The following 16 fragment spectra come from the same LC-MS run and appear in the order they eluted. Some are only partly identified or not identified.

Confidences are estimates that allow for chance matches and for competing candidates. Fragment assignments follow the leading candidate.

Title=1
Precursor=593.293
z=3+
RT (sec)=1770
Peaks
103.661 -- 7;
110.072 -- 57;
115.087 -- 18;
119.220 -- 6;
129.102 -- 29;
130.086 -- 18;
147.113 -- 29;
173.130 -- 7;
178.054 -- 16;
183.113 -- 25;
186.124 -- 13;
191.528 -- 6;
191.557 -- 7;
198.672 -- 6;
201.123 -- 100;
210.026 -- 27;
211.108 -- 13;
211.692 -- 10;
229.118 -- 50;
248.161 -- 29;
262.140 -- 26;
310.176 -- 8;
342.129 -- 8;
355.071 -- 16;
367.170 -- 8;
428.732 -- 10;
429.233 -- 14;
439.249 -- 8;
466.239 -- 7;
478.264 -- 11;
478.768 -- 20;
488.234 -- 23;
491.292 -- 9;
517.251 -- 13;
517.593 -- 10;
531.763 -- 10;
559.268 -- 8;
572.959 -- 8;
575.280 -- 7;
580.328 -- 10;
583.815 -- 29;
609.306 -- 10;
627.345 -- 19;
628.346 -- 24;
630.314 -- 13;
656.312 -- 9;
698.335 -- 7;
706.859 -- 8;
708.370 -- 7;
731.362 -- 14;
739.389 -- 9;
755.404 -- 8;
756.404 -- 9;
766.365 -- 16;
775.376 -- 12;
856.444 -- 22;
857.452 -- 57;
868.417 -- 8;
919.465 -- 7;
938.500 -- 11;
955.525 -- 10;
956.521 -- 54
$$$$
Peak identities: y1 +K (147.113) | y2 +D (262.140) | y4 +PE (488.234) | y5 +A (559.268) | y6 +A (630.314) | y7 +T (731.362) | y8 +H (868.417) | y12^2 (656.312) | y13^2 +T (706.859) | y14^2 +H (775.376) | y14^3 (517.251) | y1-18 (129.102) | y1-17 (130.086) | y13-17^2 (698.335) | y14-18^2 (766.365) | internal PED (342.129) | imm(H) (110.072)
Rank 1: ARHTGLLC[Carbamidomethyl]HTAAPEDK isolated at M+1 [good]

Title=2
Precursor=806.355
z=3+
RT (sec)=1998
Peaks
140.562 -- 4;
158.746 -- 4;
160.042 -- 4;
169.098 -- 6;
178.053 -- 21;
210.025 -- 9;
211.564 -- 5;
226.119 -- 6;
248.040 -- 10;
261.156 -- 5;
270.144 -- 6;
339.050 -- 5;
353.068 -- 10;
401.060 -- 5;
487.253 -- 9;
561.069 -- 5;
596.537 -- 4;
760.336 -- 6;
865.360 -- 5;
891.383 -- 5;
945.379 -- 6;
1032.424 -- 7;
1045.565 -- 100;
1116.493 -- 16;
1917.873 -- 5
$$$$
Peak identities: y2 +NK (261.156) | y4 +PE (487.253) | y7 +N[Deamidated]GT (760.336) | y8 +M (891.383) | y10 +PQ (1116.493) | b9 (945.379) | b10 +S (1032.424) | internal PAT (270.144)
Rank 1: SPTQSNNSESPATPQMN[Deamidated]GTPENK [good]

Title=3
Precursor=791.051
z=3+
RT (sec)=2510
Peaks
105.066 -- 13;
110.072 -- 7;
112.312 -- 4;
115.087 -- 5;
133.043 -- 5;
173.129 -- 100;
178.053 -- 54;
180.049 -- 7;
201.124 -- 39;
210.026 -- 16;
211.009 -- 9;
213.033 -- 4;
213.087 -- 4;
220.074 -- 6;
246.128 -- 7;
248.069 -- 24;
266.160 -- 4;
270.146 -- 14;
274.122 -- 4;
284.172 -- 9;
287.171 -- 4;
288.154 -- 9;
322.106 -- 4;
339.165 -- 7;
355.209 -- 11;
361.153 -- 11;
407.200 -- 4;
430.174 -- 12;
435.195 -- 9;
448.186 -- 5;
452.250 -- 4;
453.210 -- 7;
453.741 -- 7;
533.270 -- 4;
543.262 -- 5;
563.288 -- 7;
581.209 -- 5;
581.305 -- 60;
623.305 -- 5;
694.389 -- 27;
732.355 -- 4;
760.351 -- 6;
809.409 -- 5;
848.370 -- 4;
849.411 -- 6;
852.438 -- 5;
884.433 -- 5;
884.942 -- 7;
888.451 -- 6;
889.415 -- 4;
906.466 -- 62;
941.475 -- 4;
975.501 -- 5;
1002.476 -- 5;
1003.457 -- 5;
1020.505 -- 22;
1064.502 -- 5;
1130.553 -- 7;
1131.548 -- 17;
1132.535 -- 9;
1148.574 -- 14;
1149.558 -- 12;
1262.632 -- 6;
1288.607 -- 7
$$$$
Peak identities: y2 +HK (284.172) | y3 +A (355.209) | y5 +PE (581.305) | y6 +L (694.389) | y7 +D (809.409) | y8 +P (906.466) | y8^2 (453.741) | y10 +QN[Deamidated] (1149.558) | b2 +SL (201.124) | b3 +S (288.154) | b4 +C[Carbamidomethyl] (448.186) | y2-18 (266.160) | y5-18 (563.288) | y8-18 (888.451) | y10-18 (1131.548) | y10-17 (1132.535) | b3-18 (270.146) | b4-18 (430.174) | b5-18 (543.262) | b9-64 (889.415) | a2 (173.129) | internal N[Deamidated]P (213.087) | internal SC[Carbamidomethyl]-28 (220.074) | internal C[Carbamidomethyl]L-28 (246.128) | internal SC[Carbamidomethyl] (248.069) | internal C[Carbamidomethyl]L (274.122) | internal SSM[Oxidation] (322.106) | internal LSC[Carbamidomethyl] (361.153) | internal PDLPEA (623.305) | imm(H) (110.072) | imm(C(cam)) (133.043)
Rank 1: SLSC[Carbamidomethyl]LASSM[Oxidation]IRQN[Deamidated]PDLPEAHK [tentative] / SLSC[Carbamidomethyl]LASSM[Oxidation]IRQ[Deamidated]NPDLPEAHK [speculative] / SLSC[Carbamidomethyl]LASSM[Oxidation]IRQNPDLPEAHK isolated at M+1 [speculative]

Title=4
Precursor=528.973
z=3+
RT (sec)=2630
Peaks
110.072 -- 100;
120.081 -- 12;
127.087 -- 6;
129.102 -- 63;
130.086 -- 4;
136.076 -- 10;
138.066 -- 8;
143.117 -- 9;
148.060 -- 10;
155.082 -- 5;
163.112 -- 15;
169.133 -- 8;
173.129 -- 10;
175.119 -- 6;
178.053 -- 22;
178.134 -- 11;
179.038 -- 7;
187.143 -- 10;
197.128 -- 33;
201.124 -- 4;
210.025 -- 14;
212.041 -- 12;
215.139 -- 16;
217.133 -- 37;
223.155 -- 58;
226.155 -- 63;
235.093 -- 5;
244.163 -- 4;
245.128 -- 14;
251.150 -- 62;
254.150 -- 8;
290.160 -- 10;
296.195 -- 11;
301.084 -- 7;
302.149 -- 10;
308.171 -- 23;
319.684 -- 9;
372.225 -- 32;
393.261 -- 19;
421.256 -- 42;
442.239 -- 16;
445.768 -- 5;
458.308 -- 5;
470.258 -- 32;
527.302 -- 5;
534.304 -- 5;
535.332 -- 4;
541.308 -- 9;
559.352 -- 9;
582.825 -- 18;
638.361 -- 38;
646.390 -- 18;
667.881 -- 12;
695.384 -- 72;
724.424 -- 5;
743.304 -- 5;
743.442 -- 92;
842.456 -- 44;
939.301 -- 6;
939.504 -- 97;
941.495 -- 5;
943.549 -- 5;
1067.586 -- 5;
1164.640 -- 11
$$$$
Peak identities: y1 +R (175.119) | y4 +IN[Ammonia-loss]G (442.239) | y5 +V (541.308) | y6 +P (638.361) | y6^2 (319.684) | y7 +G (695.384) | y8 +F (842.456) | y9 +P (939.504) | y9^2 (470.258) | y10^2 +K (534.304) | y11^2 +P (582.825) | y13^2 +GI (667.881) | y14^2 +L (724.424) | b2 +HL (251.150) | b3 +G (308.171) | b4 +I (421.256) | b8^2 (445.768) | b3-18 (290.160) | a2 (223.155) | a4 (393.261) | internal GP-28 (127.087) | internal GP (155.082) | internal PV-28 (169.133) | internal PV (197.128) | internal PF-28 (217.133) | internal PK (226.155) | internal PF (245.128) | internal GPV (254.150) | internal PFG (302.149) | imm(H) (110.072) | imm(F) (120.081)
Rank 1: HLGIPKPFGPVIN[Ammonia-loss]GR [fair]

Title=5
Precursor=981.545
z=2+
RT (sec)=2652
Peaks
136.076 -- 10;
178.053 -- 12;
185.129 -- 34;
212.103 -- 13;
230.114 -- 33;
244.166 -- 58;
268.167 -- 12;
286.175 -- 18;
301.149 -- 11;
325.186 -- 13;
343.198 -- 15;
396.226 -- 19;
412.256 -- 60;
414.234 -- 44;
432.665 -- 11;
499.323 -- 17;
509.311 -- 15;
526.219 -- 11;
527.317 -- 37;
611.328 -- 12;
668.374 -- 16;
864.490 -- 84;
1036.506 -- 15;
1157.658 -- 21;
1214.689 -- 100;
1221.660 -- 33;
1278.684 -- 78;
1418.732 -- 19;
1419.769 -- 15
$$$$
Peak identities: y2 +PK (244.166) | y4 +PA (412.256) | y6 +QQ (668.374) | y8 +PV (864.490) | y11 +PLM[Oxidation] (1221.660) | y11^2 (611.328) | y12 +G (1278.684) | b2 +LA (185.129) | b3 +T (286.175) | y11-64 (1157.658) | y12-64 (1214.689) | b3-18 (268.167) | internal PVQ (325.186)
Rank 1: LATQ[Deamidated]LRGPLM[Oxidation]PVQQPAPK [fair] / LATQLRGPLM[Oxidation]PVQQPAPK isolated at M+1 [speculative]

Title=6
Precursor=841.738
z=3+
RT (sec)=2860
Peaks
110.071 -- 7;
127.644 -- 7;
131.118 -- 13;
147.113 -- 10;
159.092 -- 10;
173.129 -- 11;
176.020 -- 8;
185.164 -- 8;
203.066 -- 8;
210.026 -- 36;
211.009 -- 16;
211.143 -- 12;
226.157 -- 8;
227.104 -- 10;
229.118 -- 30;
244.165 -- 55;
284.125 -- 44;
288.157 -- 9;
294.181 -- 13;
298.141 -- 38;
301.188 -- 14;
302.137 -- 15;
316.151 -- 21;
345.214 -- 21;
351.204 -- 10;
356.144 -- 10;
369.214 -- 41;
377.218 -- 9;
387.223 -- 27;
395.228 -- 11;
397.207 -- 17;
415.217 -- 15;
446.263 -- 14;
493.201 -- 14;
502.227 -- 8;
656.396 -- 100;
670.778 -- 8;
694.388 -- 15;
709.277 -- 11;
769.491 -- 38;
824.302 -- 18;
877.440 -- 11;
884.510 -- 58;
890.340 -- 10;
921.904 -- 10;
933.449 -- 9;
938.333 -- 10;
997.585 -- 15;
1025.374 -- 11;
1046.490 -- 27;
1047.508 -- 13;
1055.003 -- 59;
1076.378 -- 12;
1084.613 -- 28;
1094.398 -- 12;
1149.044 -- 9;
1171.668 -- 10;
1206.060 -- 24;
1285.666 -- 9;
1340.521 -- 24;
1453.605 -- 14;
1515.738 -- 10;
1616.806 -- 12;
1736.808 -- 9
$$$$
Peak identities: y1 +K (147.113) | y2 +P (244.165) | y3 +T (345.214) | y4 +T (446.263) | y6 +PL (656.396) | y7 +L (769.491) | y8 +D (884.510) | y9 +I (997.585) | y10 +S (1084.613) | y11 +S (1171.668) | y14 +DDN (1515.738) | y15 +T (1616.806) | y16^2 +H (877.440) | y19^2 +PEE (1055.003) | b2 +LN[Deamidated] (229.118) | b3 +S (316.151) | b4 +V (415.217) | y2-18 (226.157) | y16-17 (1736.808) | y17-17^2 (933.449) | y19-17^2 (1046.490) | b3-18 (298.141) | b4-18 (397.207) | a3 (288.157) | a4 (387.223) | internal N[Deamidated]S (203.066) | internal LP (211.143) | internal PE (227.104) | internal N[Deamidated]SV-18 (284.125) | internal N[Deamidated]SV (302.137) | internal PEE (356.144) | internal PEEH (493.201) | internal PEEHTD (709.277) | imm(H) (110.071)
Rank 1: LN[Deamidated]SVPEEHTDDNSSIDLPLTTPK [firm]

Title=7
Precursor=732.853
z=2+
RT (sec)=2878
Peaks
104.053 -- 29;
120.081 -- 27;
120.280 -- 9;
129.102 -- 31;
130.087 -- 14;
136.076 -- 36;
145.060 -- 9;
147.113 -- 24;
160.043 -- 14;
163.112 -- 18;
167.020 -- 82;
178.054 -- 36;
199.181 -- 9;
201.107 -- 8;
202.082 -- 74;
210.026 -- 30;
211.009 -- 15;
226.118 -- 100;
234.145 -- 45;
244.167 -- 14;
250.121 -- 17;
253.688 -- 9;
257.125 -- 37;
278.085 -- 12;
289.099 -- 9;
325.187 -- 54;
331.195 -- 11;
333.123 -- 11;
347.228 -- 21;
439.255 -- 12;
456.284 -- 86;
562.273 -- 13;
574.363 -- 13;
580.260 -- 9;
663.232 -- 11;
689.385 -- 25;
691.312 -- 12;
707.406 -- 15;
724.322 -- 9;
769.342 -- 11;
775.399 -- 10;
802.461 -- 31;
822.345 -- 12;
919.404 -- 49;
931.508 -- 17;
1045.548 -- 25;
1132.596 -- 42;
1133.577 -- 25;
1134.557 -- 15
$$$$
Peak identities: y1 +K (147.113) | y2 +S (234.145) | y3 +I (347.228) | y5 +NI (574.363) | y6 +N[Deamidated] (689.385) | y7 +L (802.461) | y8 +E (931.508) | y9 +N (1045.548) | y10 +S (1132.596) | b2 +SG (145.060) | b3 +G (202.082) | b4 +M (333.123) | b7 +SNE (663.232) | y1-18 (129.102) | y1-17 (130.087) | imm(M) (104.053)
Rank 1: SGGMSNELN[Deamidated]NIISK [good] / SGGMSNELNN[Deamidated]IISK [speculative]

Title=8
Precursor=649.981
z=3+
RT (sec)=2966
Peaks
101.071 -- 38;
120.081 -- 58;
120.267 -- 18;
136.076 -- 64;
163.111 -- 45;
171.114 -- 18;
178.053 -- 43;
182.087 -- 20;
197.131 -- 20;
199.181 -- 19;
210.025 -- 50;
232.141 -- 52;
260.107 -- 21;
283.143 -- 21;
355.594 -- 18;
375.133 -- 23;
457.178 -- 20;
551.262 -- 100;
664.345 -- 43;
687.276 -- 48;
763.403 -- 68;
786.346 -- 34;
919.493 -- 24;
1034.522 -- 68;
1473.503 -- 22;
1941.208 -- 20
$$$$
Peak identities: y2 +GR (232.141) | y5 +GFD (551.262) | y6 +I (664.345) | y7 +V (763.403) | y9 +GV (919.493) | y10 +N[Deamidated] (1034.522) | b2 +VC[Carbamidomethyl] (260.107) | b3 +D (375.133) | b6 +PSQ (687.276) | b7 +V (786.346) | internal IG (171.114) | imm(Q) (101.071) | imm(F) (120.081)
Rank 1: VC[Carbamidomethyl]DPSQVQN[Deamidated]GVVIGFDGR [good]

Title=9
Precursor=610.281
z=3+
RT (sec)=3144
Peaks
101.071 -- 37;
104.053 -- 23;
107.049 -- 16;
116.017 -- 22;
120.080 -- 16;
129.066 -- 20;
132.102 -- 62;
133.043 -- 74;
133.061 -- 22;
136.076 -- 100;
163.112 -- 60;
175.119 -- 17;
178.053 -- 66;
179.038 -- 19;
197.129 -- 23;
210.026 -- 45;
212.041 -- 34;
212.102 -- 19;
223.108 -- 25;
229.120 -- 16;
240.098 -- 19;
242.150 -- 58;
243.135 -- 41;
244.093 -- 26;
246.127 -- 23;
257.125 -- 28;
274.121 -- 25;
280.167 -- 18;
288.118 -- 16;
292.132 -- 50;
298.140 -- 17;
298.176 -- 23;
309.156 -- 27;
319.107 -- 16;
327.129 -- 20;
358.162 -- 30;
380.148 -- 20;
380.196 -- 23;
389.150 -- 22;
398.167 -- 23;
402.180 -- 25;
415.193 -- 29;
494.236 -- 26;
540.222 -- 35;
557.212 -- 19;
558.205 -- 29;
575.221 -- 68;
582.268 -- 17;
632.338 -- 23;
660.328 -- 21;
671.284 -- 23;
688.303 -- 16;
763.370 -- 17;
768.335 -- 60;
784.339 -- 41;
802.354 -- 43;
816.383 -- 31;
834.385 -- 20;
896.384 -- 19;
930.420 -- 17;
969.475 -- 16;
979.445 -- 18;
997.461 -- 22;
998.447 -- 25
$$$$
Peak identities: y1 +L (132.102) | y8 (930.420) | b2 +QQ (257.125) | b4 +SA (415.193) | b5 +C[Carbamidomethyl] (575.221) | b6 +I (688.303) | b8 +GG (802.354) | y2-18 (242.150) | y2-17 (243.135) | y3-17 (358.162) | b2-17 (240.098) | b3-17 (327.129) | b4-17 (398.167) | b5-18 (557.212) | b5-17 (558.205) | b6-17 (671.284) | b8-18 (784.339) | b10-17 (979.445) | a1 (101.071) | internal GGP (212.102) | internal PPN (309.156) | internal SAC[Carbamidomethyl] (319.107) | internal C[Carbamidomethyl]LD (389.150) | internal AC[Carbamidomethyl]IG (402.180) | internal PPNAC[Carbamidomethyl] (540.222) | imm(C(cam)) (133.043)
Rank 1: QQSAC[Carbamidomethyl]IGGPPNAC[Carbamidomethyl]LDQL [good]
Protein match: Signal transducer and activator of transcription 1-alpha/beta (STAT1, P42224)

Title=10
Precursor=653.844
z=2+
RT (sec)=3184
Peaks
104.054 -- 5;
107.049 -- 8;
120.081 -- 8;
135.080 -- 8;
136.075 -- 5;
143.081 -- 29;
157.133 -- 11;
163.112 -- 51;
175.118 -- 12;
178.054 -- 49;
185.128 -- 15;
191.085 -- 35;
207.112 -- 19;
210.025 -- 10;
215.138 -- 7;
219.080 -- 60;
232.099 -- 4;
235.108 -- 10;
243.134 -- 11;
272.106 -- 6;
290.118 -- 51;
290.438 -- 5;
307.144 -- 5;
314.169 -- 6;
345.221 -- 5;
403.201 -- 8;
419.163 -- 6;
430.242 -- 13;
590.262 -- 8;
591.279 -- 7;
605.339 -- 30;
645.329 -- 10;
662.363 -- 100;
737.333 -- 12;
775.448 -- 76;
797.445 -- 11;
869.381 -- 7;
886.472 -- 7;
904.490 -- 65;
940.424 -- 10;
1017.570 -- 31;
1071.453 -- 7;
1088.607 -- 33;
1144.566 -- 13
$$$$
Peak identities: y1 +R (175.118) | y3 +GI (345.221) | y5 +PY (605.339) | y6 +G (662.363) | y7 +L (775.448) | y8 +E (904.490) | y9 +L (1017.570) | y10 +A (1088.607) | b2 +AM[Oxidation] (219.080) | b3 +A (290.118) | b4 +L (403.201) | b6 +EL (645.329) | y8-18 (886.472) | b3-18 (272.106) | a2 (191.085) | internal AL-28 (157.133) | internal AL (185.128) | internal LE-28 (215.138) | internal LE (243.134) | internal ALE (314.169) | imm(M) (104.054) | imm(Y) (136.075)
Rank 1: AM[Oxidation]ALELGPYGIR [fair] / SMALELGPYGIR [speculative]

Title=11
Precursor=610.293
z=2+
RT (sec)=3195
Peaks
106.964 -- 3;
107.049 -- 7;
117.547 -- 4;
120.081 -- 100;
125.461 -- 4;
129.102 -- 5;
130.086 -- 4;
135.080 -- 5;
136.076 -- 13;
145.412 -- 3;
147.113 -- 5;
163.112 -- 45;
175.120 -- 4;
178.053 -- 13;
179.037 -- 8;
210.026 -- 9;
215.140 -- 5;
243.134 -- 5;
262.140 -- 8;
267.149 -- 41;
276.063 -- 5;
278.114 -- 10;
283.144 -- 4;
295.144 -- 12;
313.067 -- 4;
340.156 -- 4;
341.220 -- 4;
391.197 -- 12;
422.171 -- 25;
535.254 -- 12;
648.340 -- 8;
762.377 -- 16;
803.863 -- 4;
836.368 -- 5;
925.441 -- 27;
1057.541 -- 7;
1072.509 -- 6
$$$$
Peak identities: y1 +K (147.113) | y2 +D (262.140) | y3 +C[Carbamidomethyl] (422.171) | y4 +I (535.254) | y5 +L (648.340) | y6 +N (762.377) | y7 +Y (925.441) | y8 +F (1072.509) | b2 +FF (295.144) | y1-18 (129.102) | y1-17 (130.086) | a2 (267.149) | internal C[Carbamidomethyl]D (276.063) | internal YN (278.114) | internal NLI (341.220) | internal YNL (391.197) | imm(F) (120.081) | imm(Y) (136.076)
Rank 1: FFYNLIC[Carbamidomethyl]DK [firm]

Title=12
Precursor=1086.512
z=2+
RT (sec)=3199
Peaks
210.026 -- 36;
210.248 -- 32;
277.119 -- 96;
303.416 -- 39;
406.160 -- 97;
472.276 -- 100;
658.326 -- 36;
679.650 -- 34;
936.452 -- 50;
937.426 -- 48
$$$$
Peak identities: y4 (472.276) | y8 (936.452) | b2 +FE (277.119) | b3 +E (406.160)
Rank 1: FEELN[Deamidated]ADLFRSTM[Oxidation]EPVEK [tentative]

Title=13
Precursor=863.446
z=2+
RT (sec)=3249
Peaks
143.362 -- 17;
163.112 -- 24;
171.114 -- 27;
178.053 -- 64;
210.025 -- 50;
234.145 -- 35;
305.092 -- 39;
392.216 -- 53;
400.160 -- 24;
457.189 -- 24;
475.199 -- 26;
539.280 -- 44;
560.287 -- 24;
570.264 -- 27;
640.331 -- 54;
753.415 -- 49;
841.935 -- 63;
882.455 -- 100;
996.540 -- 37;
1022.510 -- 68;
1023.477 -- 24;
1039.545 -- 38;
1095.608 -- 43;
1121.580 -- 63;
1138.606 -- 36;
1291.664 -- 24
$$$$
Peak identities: y2 +SK (234.145) | y4 +GT (392.216) | y5 +F (539.280) | y6 +T (640.331) | y7 +L (753.415) | y8 +E (882.455) | b2 +LG (171.114) | b5 +SC[Carbamidomethyl]G (475.199) | b4-18 (400.160) | b5-18 (457.189) | b6-18 (570.264) | internal GSC[Carbamidomethyl] (305.092)
Rank 1: LGSC[Carbamidomethyl]GLVRELTFGTSK isolated at M+1 [good]

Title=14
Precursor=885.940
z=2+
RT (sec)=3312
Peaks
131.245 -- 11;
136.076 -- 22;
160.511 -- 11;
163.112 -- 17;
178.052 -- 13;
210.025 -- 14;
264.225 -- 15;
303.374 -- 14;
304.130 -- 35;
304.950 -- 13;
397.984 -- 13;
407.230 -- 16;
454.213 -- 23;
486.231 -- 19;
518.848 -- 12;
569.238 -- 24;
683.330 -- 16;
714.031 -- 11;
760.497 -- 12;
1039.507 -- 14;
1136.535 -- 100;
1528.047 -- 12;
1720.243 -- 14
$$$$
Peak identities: y3 +FC[Carbamidomethyl]K (454.213) | y4 +N[Deamidated] (569.238) | y8 (1039.507) | y9 +P (1136.535) | b3-18 (304.130) | imm(Y) (136.076)
Rank 1: YTGLSLPIQTQN[Deamidated]FC[Carbamidomethyl]K [good]

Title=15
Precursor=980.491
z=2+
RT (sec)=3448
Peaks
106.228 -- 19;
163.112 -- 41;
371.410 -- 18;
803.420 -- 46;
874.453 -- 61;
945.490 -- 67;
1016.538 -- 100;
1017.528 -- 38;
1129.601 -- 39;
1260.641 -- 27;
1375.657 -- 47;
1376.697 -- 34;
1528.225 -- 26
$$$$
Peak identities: y7 (803.420) | y8 +A (874.453) | y9 +A (945.490) | y10 +A (1016.538) | y11 +L (1129.601) | y12 +M (1260.641) | y13 +D (1375.657)
Rank 1: ALDGARDMLAAAGLQC[Carbamidomethyl]VAR isolated at M+1 [good]

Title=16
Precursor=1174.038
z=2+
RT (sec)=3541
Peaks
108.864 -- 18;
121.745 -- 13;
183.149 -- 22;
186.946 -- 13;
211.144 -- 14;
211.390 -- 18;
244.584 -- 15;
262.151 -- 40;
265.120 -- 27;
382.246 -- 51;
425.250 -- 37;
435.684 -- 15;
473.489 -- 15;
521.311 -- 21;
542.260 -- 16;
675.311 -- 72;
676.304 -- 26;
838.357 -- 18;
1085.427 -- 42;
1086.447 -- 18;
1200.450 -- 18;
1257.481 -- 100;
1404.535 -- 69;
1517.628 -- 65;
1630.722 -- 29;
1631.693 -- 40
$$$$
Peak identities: y2 +SR (262.151) | y6 (675.311) | y7 +Y (838.357) | y9 +SC[Carbamidomethyl] (1085.427) | y10 +D (1200.450) | y11 +G (1257.481) | y12 +F (1404.535) | y13 +L (1517.628) | y14 +I (1630.722) | b5-18 (542.260) | a2 (265.120) | internal PL-28 (183.149) | internal PL (211.144)
Rank 1: EYPLGRILFGDSC[Carbamidomethyl]YPSNDSR isolated at M+1 [good]
Protein match: Protein-arginine deiminase type-4 (PADI4, Q9UM07)

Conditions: Digestion protease: trypsin. The instrument in this experiment was Q Exactive; ions were fragmented by HCD.